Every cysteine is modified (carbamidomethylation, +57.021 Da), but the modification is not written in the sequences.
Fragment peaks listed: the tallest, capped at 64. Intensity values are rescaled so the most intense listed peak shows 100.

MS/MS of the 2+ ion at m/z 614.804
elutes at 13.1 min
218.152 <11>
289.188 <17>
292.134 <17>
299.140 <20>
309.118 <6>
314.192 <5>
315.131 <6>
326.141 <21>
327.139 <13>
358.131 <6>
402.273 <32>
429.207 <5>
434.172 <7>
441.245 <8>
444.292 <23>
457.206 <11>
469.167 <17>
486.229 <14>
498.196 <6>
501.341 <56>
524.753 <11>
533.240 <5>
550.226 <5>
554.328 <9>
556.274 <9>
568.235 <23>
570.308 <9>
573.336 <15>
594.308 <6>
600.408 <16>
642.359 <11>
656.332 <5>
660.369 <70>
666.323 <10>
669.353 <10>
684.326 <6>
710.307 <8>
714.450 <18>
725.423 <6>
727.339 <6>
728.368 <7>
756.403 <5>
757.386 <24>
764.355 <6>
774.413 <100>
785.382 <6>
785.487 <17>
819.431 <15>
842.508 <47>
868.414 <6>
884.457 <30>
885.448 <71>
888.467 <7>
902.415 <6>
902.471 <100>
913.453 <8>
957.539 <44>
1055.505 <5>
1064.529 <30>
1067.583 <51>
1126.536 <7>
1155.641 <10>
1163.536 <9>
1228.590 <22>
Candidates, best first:
- YYQNSEGVLR 0.99
PTMs: none
Molecular formula: C54H81N15O18
Bonds covered: 5 of 9
Protein match: Coronin (PBANKA_1464100, A0A509ARM7)
Location: 290-299
Explained peaks: {"y4": 444.29, "y5": 573.34, "y6": 660.37, "y7": 774.41, "y8": 902.47, "b2": 327.14, "y6-H2O": 642.36, "y7-H2O": 756.40, "y7-NH3": 757.39, "y8-H2O": 884.46, "y8-NH3": 885.45, "y9-NH3²⁺": 524.75, "a2": 299.14}

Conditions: The protease here was trypsin. The mass spectrometer used for acquisition was timsTOF Pro.